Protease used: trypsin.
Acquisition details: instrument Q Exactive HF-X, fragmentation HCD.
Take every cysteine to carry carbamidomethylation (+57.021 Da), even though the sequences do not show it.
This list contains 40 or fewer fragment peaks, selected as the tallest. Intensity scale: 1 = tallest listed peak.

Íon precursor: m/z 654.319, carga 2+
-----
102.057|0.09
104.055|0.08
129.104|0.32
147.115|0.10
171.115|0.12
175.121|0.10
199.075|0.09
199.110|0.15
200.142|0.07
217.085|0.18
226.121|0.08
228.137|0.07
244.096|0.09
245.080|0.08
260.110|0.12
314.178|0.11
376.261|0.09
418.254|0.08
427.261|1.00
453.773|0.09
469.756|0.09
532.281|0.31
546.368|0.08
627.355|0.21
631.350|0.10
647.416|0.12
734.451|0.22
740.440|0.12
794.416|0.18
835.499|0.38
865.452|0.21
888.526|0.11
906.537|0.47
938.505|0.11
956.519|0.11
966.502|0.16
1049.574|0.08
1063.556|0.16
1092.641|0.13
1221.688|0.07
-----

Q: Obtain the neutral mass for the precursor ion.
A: The m/z less the proton mass (1.00728), all multiplied by 2, is 1306.623 Da.

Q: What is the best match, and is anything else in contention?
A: DEPTAYEVLDR (99%)

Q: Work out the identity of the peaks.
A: {"175.121": "y1", "631.350": "y5", "794.416": "y6", "865.452": "y7", "966.502": "y8", "1063.556": "y9", "532.281": "y9 2+", "245.080": "b2", "217.085": "a2", "102.057": "imm E"}
Likely co-fragmented peptide: ANKAELIESVATSTGLTKK, 3+, precursor 654.38. Ions: y1 147.115, y3 376.261, y5 546.368, b6 627.355, y6 647.416, y7 734.451, b7 740.440, y8 835.499, y9 906.537, b9 956.519, y11 1092.641, y12 1221.688